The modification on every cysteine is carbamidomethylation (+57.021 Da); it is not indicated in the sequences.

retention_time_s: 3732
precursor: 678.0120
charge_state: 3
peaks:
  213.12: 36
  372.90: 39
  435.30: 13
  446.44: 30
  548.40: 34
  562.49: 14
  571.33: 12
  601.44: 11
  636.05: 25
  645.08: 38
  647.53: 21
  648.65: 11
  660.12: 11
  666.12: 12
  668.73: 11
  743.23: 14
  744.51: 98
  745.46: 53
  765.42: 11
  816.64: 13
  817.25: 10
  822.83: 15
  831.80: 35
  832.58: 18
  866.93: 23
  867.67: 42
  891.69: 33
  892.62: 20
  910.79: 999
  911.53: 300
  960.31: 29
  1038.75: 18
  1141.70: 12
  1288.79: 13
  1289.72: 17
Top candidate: LVSADEEHIFFPVLMER 99%
Modifications: none
Chemical formula: C93H142N22O27S
Calculated monoisotopic mass: 2031.0135 Da
Bond coverage: 8 of 16
Observed mass: 2031.014 Da
Order not fixed by the main ion series: D5-I9, F11-P12, L14-R17
Fragment ions: y4 (548.40); y5 (647.53); y7 (891.69); y7^2 (446.44); y8 (1038.75); y13^2 (831.80); y14^2 (866.93); y15^2 (910.79); y16^2 (960.31); b10 (1141.70); y6 or b7 (744.51); y5 M+1 (648.65); y7 M+1 (892.62)

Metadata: Sample species: Trypanosoma brucei brucei TREU927. Experimental condition: strain: TREU927; material: affinity-purified mitoribosomal small subunit assembly intermediate. Proteins were cut into peptides with trypsin. Which instrument? LTQ Orbitrap Elite. Fragment tolerance: 0.5 m/z.